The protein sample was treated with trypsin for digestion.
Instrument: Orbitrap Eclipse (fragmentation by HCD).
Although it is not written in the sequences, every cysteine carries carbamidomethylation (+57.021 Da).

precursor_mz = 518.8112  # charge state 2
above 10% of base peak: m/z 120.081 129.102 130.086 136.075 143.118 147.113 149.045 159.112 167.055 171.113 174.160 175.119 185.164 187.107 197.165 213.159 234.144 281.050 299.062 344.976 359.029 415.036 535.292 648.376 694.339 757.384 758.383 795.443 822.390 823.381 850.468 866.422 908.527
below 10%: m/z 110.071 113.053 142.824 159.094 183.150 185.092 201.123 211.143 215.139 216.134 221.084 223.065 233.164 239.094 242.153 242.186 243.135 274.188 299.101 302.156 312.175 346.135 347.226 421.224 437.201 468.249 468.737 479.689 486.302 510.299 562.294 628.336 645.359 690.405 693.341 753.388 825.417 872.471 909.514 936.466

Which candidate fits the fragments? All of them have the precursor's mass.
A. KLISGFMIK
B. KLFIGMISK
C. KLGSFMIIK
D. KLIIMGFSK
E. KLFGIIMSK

The answer is KLFIGMISK, option B. b and y ions matched to peaks: 4 for A, 9 for B, 4 for C, 5 for D and 6 for E.

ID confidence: 0.99
Peak assignments: 129.102 (y1-H2O), 795.443 (y7), 120.081 (imm F), 147.113 (y1), 908.527 (y8), 234.144 (y2), 535.292 (y5), 130.086 (y1-NH3), 648.376 (y6), 690.405 (b6), 216.134 (y2-H2O), 347.226 (y3), 510.299 (precursor-NH3++), 242.186 (b2)